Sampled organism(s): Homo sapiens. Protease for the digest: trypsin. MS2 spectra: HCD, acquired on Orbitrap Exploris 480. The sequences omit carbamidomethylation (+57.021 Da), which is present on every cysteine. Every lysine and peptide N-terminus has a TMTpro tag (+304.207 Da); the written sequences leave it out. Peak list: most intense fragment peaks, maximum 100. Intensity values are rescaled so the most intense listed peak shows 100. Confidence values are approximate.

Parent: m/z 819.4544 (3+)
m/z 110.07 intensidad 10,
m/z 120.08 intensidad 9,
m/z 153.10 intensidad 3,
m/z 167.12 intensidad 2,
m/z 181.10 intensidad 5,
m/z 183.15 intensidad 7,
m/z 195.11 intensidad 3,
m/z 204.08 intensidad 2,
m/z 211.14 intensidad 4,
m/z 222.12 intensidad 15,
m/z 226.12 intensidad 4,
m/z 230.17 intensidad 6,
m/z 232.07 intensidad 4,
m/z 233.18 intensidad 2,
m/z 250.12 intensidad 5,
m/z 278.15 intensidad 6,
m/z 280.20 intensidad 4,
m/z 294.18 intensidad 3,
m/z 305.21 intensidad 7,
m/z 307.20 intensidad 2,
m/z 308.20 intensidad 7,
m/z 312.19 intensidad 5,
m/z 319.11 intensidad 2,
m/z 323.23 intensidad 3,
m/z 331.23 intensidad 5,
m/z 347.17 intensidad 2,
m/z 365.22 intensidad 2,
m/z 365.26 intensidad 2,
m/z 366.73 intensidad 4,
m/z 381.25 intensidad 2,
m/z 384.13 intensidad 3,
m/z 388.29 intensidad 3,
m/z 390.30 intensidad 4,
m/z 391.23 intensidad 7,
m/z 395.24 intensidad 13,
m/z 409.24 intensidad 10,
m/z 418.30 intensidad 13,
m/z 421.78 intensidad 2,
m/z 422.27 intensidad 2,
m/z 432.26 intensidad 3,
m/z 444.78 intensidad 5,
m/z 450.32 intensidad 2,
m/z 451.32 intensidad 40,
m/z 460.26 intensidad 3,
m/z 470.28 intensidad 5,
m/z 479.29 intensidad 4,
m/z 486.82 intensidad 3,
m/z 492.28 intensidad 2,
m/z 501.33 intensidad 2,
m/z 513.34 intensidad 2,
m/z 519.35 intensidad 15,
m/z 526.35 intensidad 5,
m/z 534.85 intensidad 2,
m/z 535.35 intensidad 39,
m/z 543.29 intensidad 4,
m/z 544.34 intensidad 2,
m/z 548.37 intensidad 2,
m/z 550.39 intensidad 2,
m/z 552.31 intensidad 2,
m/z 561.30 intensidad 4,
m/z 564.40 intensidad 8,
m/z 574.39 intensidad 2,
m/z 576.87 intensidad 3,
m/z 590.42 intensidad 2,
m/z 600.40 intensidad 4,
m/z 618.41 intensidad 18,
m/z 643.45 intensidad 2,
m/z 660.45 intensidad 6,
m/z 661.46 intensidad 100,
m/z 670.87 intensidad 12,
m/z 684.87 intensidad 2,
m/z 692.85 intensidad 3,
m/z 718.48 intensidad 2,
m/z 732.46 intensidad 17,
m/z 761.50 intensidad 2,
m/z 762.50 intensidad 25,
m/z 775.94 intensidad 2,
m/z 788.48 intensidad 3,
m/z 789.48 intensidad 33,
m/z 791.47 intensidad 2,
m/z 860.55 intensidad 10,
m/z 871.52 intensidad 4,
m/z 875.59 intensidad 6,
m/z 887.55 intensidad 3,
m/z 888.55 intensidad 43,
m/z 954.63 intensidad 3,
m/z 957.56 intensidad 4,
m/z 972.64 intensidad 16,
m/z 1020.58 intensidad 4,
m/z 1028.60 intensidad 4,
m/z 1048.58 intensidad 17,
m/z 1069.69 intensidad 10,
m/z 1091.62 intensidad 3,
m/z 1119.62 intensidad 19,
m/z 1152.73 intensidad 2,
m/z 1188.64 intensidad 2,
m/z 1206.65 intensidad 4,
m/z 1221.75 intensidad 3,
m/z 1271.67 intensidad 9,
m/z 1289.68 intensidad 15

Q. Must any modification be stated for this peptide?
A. The answer is yes: phosphorylation on T10.

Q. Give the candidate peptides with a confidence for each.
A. LTVNGVCAST[Phospho]PPLTPIK, probability 98%

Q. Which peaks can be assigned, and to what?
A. y3 661.46 | b6 888.55 | y1 451.32 | y7^2 535.35 | b5 789.48 | y4 762.50 | b8 1119.62 | b3 618.41 | b7 1048.58 | b4 732.46 | y6 972.64 | b2 519.35 | b10-H3PO4 1289.68 | b1 418.30 | y7 1069.69 | int. PPLT 409.24 | a6 860.55 | y2 564.40 | int. PL-CO 183.15 | int. PPL 308.20 | cleaved tag 305.21 | y5 875.59 | int. PLT 312.19 | y3^2 331.23 | y7-H2O^2 526.35 | b6-NH3 871.52 | int. PL 211.14 | int. CA 232.07 | a1 390.30 | a7 1020.58 | b3-H2O 600.40 | b9 1206.65 | a8 1091.62 | y6-H2O 954.63 | y8-H3PO4^2 576.87 | int. PP 195.11 | int. PLT-H2O 294.18 | y6^2 486.82 | int. PP-CO 167.12 | int. CA-CO 204.08 | b9-H2O 1188.64 | y8-H3PO4 1152.73 | b2-H2O 501.33 | y3-H2O 643.45 | a3 590.42 | int. CAS 319.11

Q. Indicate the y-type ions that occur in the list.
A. y1, y2, y3, y4, y5, y6 and y7.